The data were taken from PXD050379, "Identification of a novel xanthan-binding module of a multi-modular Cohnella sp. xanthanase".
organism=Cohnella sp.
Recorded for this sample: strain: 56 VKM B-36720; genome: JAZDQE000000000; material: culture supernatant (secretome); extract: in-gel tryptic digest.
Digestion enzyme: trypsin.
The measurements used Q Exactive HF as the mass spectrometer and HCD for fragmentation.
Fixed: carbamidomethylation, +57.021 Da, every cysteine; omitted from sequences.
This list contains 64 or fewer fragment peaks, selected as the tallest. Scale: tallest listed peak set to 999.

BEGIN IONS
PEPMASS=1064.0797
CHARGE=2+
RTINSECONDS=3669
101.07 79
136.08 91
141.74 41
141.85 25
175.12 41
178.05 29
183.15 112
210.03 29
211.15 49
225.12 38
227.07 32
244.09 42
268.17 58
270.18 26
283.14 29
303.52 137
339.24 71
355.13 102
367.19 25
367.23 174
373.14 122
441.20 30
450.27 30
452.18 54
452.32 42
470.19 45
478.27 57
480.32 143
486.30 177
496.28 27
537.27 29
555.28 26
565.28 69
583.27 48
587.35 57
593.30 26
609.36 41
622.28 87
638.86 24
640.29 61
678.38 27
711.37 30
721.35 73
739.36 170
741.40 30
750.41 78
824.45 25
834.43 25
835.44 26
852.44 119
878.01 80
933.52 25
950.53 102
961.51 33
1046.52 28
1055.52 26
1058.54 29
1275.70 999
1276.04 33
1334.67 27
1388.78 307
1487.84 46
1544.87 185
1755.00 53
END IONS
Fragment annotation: 175.12: y1, 486.30: y4, 587.35: y5, 750.41: y6, 950.53: y8, 1275.70: y11, 1388.78: y12, 1487.84: y13, 1544.87: y14, 1755.00: y16, 878.01: y16^2, 373.14: b3, 470.19: b4, 583.27: b5, 640.29: b6, 739.36: b7, 852.44: b8, 227.07: b2-18, 355.13: b3-18, 452.18: b4-18, 622.28: b6-18, 721.35: b7-18, 834.43: b8-18, 555.28: a5, 711.37: a7, 824.45: a8, 183.15: int. PI-28, 211.15: int. PI, 244.09: int. DQ, 268.17: int. PIG, 270.18: int. IGV, 367.23: int. PIGV, 480.32: int. PIGVI, 101.07: imm. Q, 136.08: imm. Y, 835.44: b8-18 iso1
Candidate: EDQPIGVIPIDSIYTPITR
ID confidence: 0.99
Calculated mass: 2126.1259 Da
Error: +8.9 ppm
Explained intensity: 79%
Cleavages seen: 11 of 18
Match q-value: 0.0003
Protein match: DNA-directed RNA polymerase subunit alpha (rpoA, A0ABT6TAV5)
Position in protein: 157-175
Precursor neutral mass: 2126.145 Da